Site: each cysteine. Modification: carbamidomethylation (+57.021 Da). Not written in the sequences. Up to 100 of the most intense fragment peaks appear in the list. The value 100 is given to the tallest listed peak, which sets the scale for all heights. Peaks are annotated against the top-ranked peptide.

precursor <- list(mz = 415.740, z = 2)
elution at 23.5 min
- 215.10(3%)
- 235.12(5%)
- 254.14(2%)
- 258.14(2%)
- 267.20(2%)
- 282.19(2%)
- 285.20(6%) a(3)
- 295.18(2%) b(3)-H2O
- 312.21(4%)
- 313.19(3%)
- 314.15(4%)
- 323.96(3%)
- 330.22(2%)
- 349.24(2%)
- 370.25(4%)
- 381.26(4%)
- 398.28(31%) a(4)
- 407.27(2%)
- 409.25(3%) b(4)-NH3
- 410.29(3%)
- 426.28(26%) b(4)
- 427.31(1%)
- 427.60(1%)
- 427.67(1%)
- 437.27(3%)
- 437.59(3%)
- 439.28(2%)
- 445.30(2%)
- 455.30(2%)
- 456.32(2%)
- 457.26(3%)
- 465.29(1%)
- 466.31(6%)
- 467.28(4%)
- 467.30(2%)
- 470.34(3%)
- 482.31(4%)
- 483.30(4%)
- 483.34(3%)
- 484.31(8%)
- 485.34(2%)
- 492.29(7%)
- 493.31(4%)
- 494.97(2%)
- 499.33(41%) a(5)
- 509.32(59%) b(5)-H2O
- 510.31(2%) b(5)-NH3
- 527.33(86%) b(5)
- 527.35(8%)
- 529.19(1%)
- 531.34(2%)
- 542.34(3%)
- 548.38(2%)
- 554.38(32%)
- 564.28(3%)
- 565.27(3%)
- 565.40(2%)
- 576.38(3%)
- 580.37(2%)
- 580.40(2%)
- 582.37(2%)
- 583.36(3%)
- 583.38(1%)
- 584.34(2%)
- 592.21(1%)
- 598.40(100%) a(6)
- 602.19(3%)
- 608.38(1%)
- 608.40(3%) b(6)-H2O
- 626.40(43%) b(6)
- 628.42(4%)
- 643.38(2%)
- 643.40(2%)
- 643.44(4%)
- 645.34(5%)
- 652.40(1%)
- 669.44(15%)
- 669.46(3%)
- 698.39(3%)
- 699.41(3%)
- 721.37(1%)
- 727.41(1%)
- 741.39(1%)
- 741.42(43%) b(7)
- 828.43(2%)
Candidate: RGVITVDA [90%]
Modifications: none
Theoretical neutral mass: 829.4658 Da
Matched intensity: 65%
Backbone bonds with an ion: 4 of 7
Protein: 4-hydroxyphenylpyruvate dioxygenase (CCNA_02616, A0A0H3CB33)
Species: Caulobacter vibrioides

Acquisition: Material from Caulobacter vibrioides NA1000 was analysed. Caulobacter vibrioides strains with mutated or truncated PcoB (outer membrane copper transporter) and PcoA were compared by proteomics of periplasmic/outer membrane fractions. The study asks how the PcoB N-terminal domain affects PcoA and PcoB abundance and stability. The sample: strain: NA1000; medium: PYE. Enzyme: trypsin. For these measurements the instrument was timsTOF Pro.